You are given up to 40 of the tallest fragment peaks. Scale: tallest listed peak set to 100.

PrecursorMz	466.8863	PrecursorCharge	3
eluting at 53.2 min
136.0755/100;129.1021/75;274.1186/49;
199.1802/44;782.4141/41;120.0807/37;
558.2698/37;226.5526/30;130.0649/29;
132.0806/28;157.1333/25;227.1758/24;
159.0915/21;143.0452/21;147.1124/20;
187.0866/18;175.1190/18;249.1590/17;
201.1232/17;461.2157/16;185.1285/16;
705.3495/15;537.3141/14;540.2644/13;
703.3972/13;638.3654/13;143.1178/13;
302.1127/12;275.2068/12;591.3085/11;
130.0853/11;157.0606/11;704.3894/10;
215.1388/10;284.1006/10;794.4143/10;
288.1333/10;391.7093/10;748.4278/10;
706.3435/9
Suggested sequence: DWEWGSTAYKR, 99%
Elemental formula: C64H87N17O19
Share of listed intensity explained: 35%
Bonds covered: 5 of 10
Source protein: Polyamine aminopropyltransferase (speE, H9UE58)
Protein positions: 206-216
Protein's organism: Fervidobacterium pennivorans
Measured neutral mass: 1397.637 Da
Termini: one end was not made by the enzyme
Stretches of unproven order: D1-W2, E3-W4, G5-S6, A8-K10
Peak annotations:
175.1190  y1 +R
537.3141  y4 +AYK
638.3654  y5 +T
782.4141  y7 +GS
391.7093  y7(2+)
302.1127  b2 +DW
540.2644  y9-18(2+)
284.1006  b2-18
274.1186  a2
461.2157  prec-17(3+)
136.0755  imm. Y
159.0915  imm. W

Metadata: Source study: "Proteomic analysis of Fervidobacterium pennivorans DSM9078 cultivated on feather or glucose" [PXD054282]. Taxonomy: Fervidobacterium pennivorans DSM 9078. Conditions of this sample: strain: DSM 9078; genome: CP003260. Proteins were proteolysed with trypsin. Instrument used: Orbitrap Exploris 480.